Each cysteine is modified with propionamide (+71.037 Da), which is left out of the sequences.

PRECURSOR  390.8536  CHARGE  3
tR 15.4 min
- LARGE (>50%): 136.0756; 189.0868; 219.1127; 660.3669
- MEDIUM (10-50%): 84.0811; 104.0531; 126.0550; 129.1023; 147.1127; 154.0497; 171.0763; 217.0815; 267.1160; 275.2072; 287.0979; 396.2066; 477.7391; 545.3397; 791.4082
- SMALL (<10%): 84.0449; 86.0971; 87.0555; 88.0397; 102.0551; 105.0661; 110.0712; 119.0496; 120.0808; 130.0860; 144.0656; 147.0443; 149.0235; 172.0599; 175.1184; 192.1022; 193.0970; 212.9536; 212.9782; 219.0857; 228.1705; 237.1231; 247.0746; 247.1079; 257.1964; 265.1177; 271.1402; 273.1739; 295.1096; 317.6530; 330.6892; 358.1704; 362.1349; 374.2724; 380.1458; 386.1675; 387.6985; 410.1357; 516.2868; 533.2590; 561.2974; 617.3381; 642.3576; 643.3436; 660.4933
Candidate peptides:
1. SEYMDGNVKK (0.99)
Modifications: none | Formula: C49H79N13O18S | Share of listed intensity explained: 72% | From protein: Aminopeptidase N (ANPEP, P79098) | Organism: Bos taurus | Observed mass: 1169.539 Da | Order taken from the database: S1-E2, G6-N7
Fragment ions:
84.0449 E-H2O immonium
84.0811 K-NH3 immonium
87.0555 N immonium
88.0397 D immonium
102.0551 E immonium
104.0531 M immonium
129.1023 y1-H2O
130.0860 y1-NH3
136.0756 Y immonium
147.1127 y1
189.0868 a2
217.0815 b2
228.1705 int. VK
247.0746 int. MD
257.1964 y2-H2O
267.1160 int. YM-CO
271.1402 int. GNV
273.1739 y5^2
275.2072 y2
287.0979 int. DGN
295.1096 int. YM
330.6892 y6^2
362.1349 b3-H2O
374.2724 y3
380.1458 b3
386.1675 int. DGNV
387.6985 y7-NH3^2
396.2066 y7^2
410.1357 int. YMD
477.7391 y8^2
533.2590 y9-H2O^2
545.3397 y5
642.3576 y6-H2O
643.3436 y6-NH3
660.3669 y6
791.4082 y7

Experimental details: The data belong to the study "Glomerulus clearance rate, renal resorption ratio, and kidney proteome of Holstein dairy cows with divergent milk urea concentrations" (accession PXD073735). The specimen is from Bos taurus. The sample: strain: German Holstein; material: kidney cortex and medulla; medium: total mixed ration, 15% crude protein. Digested with trypsin. Run on Q Exactive HF.